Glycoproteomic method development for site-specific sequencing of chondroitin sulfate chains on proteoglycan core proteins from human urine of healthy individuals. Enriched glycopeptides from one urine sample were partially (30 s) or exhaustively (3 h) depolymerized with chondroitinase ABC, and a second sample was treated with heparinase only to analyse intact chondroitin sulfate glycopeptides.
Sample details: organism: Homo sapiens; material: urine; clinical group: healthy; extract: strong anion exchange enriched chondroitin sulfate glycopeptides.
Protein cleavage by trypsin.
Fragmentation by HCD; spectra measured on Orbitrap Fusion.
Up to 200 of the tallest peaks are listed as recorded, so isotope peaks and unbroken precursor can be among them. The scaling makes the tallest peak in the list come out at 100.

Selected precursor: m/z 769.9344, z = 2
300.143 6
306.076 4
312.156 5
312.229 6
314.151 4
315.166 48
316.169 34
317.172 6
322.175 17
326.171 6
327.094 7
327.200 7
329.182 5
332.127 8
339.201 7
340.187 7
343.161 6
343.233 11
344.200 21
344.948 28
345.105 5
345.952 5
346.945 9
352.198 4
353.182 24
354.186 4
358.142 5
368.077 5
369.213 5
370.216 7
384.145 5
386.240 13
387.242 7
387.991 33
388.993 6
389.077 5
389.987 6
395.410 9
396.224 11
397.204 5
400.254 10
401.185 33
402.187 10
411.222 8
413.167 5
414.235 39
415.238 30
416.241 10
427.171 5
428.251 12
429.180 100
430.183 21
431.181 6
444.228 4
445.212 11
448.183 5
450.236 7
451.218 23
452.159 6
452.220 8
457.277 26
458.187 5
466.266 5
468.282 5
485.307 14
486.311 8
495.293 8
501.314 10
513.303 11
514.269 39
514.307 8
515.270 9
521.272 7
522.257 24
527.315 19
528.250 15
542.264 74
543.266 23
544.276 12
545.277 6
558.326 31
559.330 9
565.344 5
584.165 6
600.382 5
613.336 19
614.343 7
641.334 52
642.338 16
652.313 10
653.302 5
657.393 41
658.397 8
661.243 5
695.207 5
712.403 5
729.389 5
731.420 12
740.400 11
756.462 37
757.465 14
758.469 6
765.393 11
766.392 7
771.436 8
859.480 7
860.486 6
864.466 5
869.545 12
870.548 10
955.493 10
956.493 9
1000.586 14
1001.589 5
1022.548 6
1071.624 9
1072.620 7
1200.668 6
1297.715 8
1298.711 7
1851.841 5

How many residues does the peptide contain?
Its length is 15 residues.

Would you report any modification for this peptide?
No, there is none to report.

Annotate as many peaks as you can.
y3 +VPK at 343.233 | y4 +G at 400.254 | y5 +G at 457.277 | y6 +T at 558.326 | y7 +V at 657.393 | y8 +V at 756.462 | y9 +I at 869.545 | y10 +M at 1000.586 | y11 +A at 1071.624 | y12 +E at 1200.668 | y13 +P at 1297.715 | b3 +QLP at 339.201 | y11-H2O(2+) at 527.315 | b3-NH3 at 322.175 | b4-H2O at 450.236 | b4-NH3 at 451.218 | b5-H2O at 521.272 | b5-NH3 at 522.257 | b6-H2O at 652.313 | b6-NH3 at 653.302 | b7-H2O at 765.393 | b8-H2O at 864.466 | internal-IVV at 312.229 | internal-VTGG at 315.166 | internal-AMI at 316.169 | internal-EAM at 332.127 | internal-LPE at 340.187 | internal-MIV at 344.200 | internal-LPEA at 411.222 | internal-AMIV at 415.238 | internal-PEAM at 429.180 | internal-EAMI at 445.212 | internal-PEAMI at 542.264 | internal-PEAMIV at 641.334 | internal-AMI M+1 at 317.172 | internal-AMIV M+1 at 416.241 | internal-PEAM M+1 at 430.183 | b4-NH3 M+1 at 452.220 | internal-PEAMI M+1 at 543.266 | y6 M+1 at 559.330 | internal-PEAMIV M+1 at 642.338 | y7 M+1 at 658.397 | y8 M+1 at 757.465 | y8 M+2 at 758.469 | b7-H2O M+1 at 766.392 | y9 M+1 at 870.548 | y10 M+1 at 1001.589 | y11 M+1 at 1072.620 | y13 M+1 at 1298.711

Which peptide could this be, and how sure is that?
1. QLPEAMIVVTGGVPK, 0.99

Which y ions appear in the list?
y3, y4, y5, y6, y7, y8, y9, y10, y11, y12 and y13.